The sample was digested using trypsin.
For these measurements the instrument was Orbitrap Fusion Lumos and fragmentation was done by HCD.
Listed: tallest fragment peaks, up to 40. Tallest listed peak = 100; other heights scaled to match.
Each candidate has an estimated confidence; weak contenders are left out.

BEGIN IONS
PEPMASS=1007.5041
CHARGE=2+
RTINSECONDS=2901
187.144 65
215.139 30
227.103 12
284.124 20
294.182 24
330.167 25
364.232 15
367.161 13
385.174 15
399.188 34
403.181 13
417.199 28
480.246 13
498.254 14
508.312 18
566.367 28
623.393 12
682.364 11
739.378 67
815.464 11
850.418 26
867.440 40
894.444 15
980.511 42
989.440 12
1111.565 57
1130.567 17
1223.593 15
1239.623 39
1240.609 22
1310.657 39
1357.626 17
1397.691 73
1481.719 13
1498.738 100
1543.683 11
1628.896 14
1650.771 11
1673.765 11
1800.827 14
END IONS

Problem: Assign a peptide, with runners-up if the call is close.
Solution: TIDSVTSAQMLQGC[+71.0371]TIFK [90%]

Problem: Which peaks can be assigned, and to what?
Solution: y2 = 294.182 | y4 = 508.312 | y5 = 682.364 | y6 = 739.378 | y7 = 867.440 | y9 = 1111.565 | y10 = 1239.623 | y11 = 1310.657 | y12 = 1397.691 | y13 = 1498.738 | b2 = 215.139 | b3 = 330.167 | b4 = 417.199 | y7-NH3 = 850.418 | y13-NH3 = 1481.719 | b4-H2O = 399.188 | b5-H2O = 498.254 | a2 = 187.144 | internal-DSVT = 403.181

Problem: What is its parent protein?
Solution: Insulin-like growth factor 1 receptor (IGF1R, P08069), residues 340 to 357.

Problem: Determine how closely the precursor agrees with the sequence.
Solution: The error is +1.3 ppm relative to the theoretical m/z of 1007.5028.